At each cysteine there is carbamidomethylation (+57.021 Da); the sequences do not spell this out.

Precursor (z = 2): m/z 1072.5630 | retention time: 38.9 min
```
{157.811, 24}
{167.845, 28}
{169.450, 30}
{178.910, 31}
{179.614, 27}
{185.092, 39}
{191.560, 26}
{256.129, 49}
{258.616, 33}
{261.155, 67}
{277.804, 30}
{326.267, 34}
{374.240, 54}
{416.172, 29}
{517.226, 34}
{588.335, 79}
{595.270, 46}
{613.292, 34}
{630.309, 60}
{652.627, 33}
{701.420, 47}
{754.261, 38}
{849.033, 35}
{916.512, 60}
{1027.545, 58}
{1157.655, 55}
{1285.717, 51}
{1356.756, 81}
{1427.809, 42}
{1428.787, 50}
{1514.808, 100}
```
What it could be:
  TTAENISAAQIQSQIDVLNK (prob. 0.99)
Mods: none; Molecular formula: C90H154N26O34; Monoisotopic mass: 2143.1121 Da; Precursor mass error: -0.3 ppm; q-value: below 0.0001; From protein: Peptidase subfamily M43A (Fjoh_4597, A5FB17); Protein positions: 91-110; Residues the ladder does not order: T1-N5, S7-A8, I11-Q12, S13-Q14, D16-V17, N19-K20
Explained peaks:
y2	261.155
y3	374.240
y5	588.335
y6	701.420
y8	916.512
y10	1157.655
y11	1285.717
y12	1356.756
y14	1514.808
b5	517.226
b6	630.309
y9-NH3	1027.545
b2-H2O	185.092
b3-H2O	256.129
b6-NH3	613.292

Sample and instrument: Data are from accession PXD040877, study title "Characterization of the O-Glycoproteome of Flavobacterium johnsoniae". The sample material stems from Flavobacterium johnsoniae UW101. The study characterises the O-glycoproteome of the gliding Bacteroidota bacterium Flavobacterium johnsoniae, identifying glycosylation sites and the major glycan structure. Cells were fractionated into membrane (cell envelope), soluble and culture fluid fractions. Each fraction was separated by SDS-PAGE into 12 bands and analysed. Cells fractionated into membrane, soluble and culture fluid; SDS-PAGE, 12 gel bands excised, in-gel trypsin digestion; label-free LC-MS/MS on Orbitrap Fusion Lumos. Conditions of this sample: strain: UW101; extract: SDS-PAGE gel bands, trypsin digest. The digesting enzyme was trypsin. The instrument used was Orbitrap Fusion Lumos.